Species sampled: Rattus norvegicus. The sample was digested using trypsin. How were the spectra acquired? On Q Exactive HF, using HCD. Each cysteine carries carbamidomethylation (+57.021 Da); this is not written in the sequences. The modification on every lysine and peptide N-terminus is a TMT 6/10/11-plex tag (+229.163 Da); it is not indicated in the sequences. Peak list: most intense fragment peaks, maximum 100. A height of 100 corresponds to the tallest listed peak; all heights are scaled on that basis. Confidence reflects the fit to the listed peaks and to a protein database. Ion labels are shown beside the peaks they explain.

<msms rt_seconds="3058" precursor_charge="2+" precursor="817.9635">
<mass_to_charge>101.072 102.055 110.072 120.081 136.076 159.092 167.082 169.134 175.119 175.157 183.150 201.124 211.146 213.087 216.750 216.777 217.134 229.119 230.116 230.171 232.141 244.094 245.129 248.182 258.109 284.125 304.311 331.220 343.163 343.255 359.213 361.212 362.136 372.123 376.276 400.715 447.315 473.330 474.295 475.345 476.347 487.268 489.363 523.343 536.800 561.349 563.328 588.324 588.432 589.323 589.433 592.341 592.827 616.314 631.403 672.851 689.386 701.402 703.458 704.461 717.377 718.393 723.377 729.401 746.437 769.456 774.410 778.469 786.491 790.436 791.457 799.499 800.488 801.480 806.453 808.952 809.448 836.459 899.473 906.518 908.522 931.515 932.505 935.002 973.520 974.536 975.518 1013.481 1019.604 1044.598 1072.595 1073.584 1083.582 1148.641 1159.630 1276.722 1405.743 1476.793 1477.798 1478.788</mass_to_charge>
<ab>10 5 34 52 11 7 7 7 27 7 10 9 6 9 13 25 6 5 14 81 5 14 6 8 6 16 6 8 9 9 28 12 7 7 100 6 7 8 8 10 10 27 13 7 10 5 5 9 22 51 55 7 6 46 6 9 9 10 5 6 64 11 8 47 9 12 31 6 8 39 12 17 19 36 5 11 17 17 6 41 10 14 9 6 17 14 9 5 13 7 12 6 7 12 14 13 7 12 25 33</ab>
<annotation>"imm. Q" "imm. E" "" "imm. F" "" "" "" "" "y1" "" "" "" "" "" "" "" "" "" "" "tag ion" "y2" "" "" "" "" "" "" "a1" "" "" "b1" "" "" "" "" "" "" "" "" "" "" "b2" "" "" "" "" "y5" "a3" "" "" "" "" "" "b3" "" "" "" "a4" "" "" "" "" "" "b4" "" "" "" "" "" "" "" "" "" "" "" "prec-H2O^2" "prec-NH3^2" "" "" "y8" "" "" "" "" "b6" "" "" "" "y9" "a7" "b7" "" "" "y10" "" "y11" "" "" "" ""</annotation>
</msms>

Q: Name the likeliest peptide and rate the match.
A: EQEIPFVFALGR
P(correct): 0.99
Not ruled out: none